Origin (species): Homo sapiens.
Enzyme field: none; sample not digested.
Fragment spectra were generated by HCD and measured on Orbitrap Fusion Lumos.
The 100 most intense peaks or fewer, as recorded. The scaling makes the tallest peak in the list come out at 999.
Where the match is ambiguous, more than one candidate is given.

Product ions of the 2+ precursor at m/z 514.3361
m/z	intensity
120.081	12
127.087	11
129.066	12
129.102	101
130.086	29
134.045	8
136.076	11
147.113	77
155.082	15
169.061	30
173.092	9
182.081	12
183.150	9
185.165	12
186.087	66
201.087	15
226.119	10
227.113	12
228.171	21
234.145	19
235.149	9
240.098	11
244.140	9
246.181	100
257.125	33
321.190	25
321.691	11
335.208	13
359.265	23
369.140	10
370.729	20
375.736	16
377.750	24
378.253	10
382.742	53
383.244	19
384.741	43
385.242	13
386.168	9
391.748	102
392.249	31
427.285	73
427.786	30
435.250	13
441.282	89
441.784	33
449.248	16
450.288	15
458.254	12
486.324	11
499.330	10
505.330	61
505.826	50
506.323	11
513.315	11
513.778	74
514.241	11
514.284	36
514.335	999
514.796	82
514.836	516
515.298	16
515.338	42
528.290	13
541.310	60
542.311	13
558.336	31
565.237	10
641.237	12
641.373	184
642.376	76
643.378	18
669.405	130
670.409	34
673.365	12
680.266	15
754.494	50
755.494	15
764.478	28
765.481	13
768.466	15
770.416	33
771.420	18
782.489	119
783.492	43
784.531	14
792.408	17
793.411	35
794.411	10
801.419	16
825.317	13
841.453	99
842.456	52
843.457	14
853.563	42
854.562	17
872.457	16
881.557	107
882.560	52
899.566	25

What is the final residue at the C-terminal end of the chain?
That is lysine (K).

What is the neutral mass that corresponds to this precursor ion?
1026.658 Da, which is the difference m/z − 1.00728 multiplied by 2.

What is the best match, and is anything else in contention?
SRSPLKIVK
Certainty: high, 99%

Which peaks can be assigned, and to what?
514.335: prec^2; 514.836: prec^2 iso1; 669.405: b6; 782.489: b7; 881.557: b8; 391.748: b7^2; 129.102: y1-H2O; 246.181: y2; 441.282: b8^2; 147.113: y1; 505.330: prec-H2O^2; 541.310: b5; 382.742: b7-H2O^2; 882.560: b8 iso1; 754.494: a7; 505.826: prec-H2O^2 iso1; 783.492: b7 iso1; 515.338: prec^2 iso2; 853.563: a8; 670.409: b6 iso1; 441.784: b8^2 iso1; 392.249: b7^2 iso1; 130.086: y1-NH3; 764.478: b7-H2O; 359.265: y3; 228.171: y2-H2O; 383.244: b7-H2O^2 iso1; 854.562: a8 iso1; 755.494: a7 iso1; 784.531: y7; 765.481: b7-H2O iso1; 542.311: b5 iso1; 335.208: b6^2; 227.113: b2-NH3; 513.315: a5; 506.323: prec-H2O^2 iso2; 244.140: b2